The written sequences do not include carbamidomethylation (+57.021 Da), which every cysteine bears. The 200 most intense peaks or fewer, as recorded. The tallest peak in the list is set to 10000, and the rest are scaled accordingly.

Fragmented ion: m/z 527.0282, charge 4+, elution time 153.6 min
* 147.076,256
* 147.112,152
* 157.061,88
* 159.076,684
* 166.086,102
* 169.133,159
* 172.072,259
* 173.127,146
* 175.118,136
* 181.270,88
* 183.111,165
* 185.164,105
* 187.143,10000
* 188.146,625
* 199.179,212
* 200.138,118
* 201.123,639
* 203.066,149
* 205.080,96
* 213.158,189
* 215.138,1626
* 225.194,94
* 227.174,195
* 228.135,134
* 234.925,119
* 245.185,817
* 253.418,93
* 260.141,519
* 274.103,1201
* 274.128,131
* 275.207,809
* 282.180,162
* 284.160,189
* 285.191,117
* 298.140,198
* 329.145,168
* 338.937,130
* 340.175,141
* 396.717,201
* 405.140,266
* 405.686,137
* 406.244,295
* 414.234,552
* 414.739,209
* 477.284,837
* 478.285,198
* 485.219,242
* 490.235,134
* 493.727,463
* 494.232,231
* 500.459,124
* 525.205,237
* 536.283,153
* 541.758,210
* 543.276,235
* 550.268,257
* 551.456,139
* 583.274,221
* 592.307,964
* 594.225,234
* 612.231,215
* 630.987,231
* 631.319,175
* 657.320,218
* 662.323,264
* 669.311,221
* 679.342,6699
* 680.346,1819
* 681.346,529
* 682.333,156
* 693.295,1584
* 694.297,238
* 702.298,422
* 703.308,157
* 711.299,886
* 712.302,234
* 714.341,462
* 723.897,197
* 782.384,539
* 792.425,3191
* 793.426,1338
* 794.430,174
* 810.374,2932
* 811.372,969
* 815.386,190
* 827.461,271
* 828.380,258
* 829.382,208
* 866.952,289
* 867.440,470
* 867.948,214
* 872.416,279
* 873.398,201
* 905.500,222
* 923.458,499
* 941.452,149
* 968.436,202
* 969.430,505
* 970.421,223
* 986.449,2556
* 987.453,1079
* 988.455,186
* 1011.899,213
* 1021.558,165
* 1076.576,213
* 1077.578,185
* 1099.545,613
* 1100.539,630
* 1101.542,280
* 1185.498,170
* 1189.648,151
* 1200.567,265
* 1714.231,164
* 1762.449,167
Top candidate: TISANGDKEIGNIISDAMKK - confident, 99%
Protein match: 60 kDa heat shock protein, mitochondrial (HSPD1, P10809) | Location: 173-192 | Organism: Homo sapiens | Stretches of unproven order: T1-I2, S3-A4, N5-D7, K8-E9, G11-N12
Labelled peaks: 147.112 y1; 159.076 internal-SA; 172.072 internal-NG; 173.127 internal-IS-CO; 183.111 internal-IS-H2O; 187.143 a2; 188.146 a2 isotope; 199.179 internal-II-CO; 200.138 internal-NI-CO; 201.123 internal-IS; 203.066 internal-SD; 215.138 b2; 227.174 internal-II; 228.135 internal-NI; 260.141 internal-MK; 274.103 internal-SDA; 275.207 y2; 284.160 b3-H2O; 340.175 y6 2+; 396.717 y7 2+; 405.140 internal-SDAM; 406.244 y3; 477.284 y4; 478.285 y4 isotope; 592.307 y5; 630.987 y18 3+; 631.319 y18 3+ isotope; 662.323 y6-NH3; 679.342 y6; 680.346 y6 isotope; 681.346 y6 2nd isotope; 723.897 y13 2+; 792.425 y7; 793.426 y7 isotope; 794.430 y7 2nd isotope; 866.952 y16 2+; 905.500 y8; 1076.576 y10; 1077.578 y10 isotope; 1189.648 y11; 1200.567 b12

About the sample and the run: The sample was sourced from Homo sapiens. MS2 fragmentation method: HCD.